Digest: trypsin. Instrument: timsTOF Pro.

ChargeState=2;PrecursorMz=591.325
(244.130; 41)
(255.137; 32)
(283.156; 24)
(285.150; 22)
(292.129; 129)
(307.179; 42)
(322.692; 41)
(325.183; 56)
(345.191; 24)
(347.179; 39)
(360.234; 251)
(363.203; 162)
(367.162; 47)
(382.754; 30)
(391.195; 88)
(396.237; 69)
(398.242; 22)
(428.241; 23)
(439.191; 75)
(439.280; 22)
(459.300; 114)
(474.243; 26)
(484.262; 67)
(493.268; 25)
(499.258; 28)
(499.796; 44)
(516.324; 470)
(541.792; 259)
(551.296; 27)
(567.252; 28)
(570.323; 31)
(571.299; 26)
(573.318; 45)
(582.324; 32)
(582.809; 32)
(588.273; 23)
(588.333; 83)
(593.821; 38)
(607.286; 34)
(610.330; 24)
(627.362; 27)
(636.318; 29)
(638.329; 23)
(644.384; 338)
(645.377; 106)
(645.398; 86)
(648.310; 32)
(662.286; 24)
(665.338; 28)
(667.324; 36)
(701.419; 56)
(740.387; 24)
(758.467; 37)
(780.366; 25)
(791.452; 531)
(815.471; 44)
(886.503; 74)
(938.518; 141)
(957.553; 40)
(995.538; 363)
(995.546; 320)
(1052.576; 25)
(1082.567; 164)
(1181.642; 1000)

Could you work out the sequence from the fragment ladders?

In neutral form, the 2+ precursor at m/z 591.325 has a mass of 1180.635 Da.

Beginning at water plus a proton (19.018), read the y ions from the C-terminus:
y ion 360.234: +341.216 = a gap, not read here
y ion 459.300: +99.066 = V
y ion 516.324: +57.024 = G
y ion 644.384: +128.060 = Q
y ion 791.452: +147.068 = F
y ion 938.518: +147.066 = F
y ion 995.538: +57.020 = G
y ion 1082.567: +87.029 = S
How far from the last y ion to MH+? 99.08 = V

b ladder, starting at 1.007 for a proton, read from the N-terminus:
b ion 244.130: +243.123 = a gap that may be D + K, or R + S (this step gives no order)
b ion 391.195: +147.065 = F

Result: VSGFFQGV[341.216], incomplete where a mass is shown.

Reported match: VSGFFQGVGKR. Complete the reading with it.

Gap 341.216 -> GKR (341.218)
Peptide mass: 1180.635 Da (calculated).

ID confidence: 99%
Annotated peaks: b3 = 244.130, int. SGF = 292.129, y6++ = 322.692, y3 = 360.234, a4 = 363.203, b4 = 391.195, y7++ = 396.237, y4 = 459.300, y5 = 516.324, y10++ = 541.792, precursor-H2O++ = 582.324, precursor-NH3++ = 582.809, y6-NH3 = 627.362, y6 = 644.384, b6-H2O = 648.310, y7 = 791.452, y8 = 938.518, y9 = 995.538, y10 = 1082.567, precursor = 1181.642